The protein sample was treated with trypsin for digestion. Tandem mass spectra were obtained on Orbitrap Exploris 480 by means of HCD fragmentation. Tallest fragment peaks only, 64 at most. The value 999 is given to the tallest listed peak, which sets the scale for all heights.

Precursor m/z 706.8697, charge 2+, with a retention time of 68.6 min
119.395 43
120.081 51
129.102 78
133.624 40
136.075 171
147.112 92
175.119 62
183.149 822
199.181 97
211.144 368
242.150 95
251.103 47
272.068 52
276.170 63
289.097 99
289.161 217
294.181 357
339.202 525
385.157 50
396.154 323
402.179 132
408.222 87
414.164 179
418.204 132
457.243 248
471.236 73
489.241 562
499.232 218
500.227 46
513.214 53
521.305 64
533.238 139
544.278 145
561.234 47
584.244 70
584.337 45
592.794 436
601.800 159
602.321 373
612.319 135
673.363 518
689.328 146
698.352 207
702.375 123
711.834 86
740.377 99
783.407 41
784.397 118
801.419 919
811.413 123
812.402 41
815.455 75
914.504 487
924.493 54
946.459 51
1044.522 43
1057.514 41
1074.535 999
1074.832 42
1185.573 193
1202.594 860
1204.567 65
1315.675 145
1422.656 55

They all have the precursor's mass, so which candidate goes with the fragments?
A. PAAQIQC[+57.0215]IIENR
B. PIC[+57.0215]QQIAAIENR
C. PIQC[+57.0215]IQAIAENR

The peptide is PIQC[+57.0215]IQAIAENR (C).

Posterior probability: 0.99
Fragment matches: {"175.119": "y1", "183.149": "a2", "211.144": "b2", "242.150": "internal IQ", "289.097": "internal QC[+57.0215]", "289.161": "y2", "339.202": "b3", "402.179": "internal IQC[+57.0215]", "418.204": "y3", "471.236": "a4", "489.241": "y4", "499.232": "b4", "592.794": "y10-H2O 2+", "601.800": "y10 2+", "602.321": "y5", "612.319": "b5", "673.363": "y6", "698.352": "precursor-NH3 2+", "740.377": "b6", "783.407": "y7-H2O", "784.397": "y7-NH3", "801.419": "y7", "811.413": "b7", "914.504": "y8", "924.493": "b8", "1057.514": "y9-NH3", "1074.535": "y9", "1185.573": "y10-NH3", "1202.594": "y10", "1315.675": "y11"}